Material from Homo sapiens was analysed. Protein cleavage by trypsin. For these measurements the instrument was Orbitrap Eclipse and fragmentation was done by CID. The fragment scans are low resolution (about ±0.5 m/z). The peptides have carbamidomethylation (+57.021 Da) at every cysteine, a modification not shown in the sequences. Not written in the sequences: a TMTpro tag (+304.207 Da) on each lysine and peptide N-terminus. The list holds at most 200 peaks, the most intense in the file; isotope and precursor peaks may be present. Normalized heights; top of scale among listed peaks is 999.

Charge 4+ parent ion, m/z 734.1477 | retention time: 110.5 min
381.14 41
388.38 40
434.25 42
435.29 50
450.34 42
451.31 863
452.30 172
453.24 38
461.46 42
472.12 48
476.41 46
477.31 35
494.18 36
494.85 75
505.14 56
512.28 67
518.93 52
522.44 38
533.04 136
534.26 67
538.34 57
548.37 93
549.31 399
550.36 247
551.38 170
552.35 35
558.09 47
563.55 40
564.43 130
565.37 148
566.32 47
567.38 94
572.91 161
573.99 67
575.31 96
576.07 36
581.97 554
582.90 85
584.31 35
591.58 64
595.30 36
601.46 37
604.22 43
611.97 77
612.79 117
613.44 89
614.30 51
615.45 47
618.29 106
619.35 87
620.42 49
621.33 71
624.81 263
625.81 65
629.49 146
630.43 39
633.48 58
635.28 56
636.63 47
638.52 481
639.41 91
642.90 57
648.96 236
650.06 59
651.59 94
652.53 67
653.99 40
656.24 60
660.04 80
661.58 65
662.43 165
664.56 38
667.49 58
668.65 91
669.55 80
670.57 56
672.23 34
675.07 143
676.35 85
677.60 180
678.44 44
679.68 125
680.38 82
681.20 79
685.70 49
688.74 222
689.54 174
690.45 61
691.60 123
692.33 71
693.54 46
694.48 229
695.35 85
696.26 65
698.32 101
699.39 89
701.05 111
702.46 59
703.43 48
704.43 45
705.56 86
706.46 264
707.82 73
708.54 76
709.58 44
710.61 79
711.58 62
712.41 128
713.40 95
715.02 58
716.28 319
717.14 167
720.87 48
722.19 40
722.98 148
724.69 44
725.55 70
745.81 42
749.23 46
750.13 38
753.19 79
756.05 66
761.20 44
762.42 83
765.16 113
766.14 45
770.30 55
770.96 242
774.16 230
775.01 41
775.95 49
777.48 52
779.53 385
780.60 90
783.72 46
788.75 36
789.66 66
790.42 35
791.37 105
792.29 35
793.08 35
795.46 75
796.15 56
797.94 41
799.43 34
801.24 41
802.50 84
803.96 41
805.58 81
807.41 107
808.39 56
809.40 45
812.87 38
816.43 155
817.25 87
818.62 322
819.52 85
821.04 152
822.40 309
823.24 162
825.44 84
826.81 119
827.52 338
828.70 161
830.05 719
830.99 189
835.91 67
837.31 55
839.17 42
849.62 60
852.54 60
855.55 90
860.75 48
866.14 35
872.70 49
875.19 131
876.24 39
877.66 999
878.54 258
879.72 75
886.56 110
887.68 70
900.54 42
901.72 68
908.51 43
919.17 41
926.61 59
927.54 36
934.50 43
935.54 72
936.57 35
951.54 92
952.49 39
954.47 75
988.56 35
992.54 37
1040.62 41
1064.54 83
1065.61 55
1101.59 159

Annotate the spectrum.
451.31  y1 +K
651.59  y3 +TV
581.97  y8^2
638.52  y9^2 +L
774.16  y12^2 +GLT
855.55  y13^2 +Y
951.54  b5
1064.54  b6 +I
779.53  b10^2
830.05  b11^2 +T
886.56  b12^2 +L
877.66  b12-18^2
564.43  a2
452.30  y1 isotope

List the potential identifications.
WTMEVICYGLTLPLDGETVK
Probability correct: 99%

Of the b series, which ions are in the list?
b5, b6, b10, b11 and b12.